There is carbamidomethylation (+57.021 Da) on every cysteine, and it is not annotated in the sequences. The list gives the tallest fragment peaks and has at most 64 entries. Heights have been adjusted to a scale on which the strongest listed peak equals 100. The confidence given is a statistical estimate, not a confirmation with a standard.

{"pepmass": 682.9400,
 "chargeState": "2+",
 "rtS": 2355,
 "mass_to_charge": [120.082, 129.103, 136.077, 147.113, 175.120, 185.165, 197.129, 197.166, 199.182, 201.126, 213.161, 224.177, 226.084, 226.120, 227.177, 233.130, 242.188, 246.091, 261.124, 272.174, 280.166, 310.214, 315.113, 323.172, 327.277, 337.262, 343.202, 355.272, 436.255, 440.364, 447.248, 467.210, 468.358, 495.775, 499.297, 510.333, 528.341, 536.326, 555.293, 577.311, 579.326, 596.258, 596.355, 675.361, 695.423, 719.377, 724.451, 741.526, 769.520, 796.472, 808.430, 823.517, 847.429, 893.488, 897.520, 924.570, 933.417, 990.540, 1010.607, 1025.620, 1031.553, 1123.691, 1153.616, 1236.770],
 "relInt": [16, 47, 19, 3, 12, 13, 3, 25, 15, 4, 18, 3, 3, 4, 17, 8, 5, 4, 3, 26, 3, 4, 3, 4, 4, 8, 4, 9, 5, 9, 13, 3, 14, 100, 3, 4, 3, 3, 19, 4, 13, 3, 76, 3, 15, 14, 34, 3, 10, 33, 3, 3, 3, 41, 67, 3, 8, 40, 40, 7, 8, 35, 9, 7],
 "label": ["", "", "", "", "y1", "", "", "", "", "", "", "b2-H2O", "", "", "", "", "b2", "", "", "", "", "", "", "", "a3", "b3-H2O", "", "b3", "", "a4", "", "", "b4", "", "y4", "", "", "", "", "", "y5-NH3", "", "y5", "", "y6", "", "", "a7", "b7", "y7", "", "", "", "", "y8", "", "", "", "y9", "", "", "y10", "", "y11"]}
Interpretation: KILITTVPPNLR
Posterior probability: 0.99
PTMs: none; Calculated mass: 1363.8551 Da; Error: +7.6 ppm; Backbone bonds with an ion: 9 of 11; Protein: Interleukin enhancer-binding factor 2 (ILF2, Q12905); Residues: 174-185; Protein's organism: Homo sapiens; Observed mass: 1363.865 Da; Order not shown by the fragments: P9-L11

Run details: The specimen is from Homo sapiens. Fragmentation by HCD.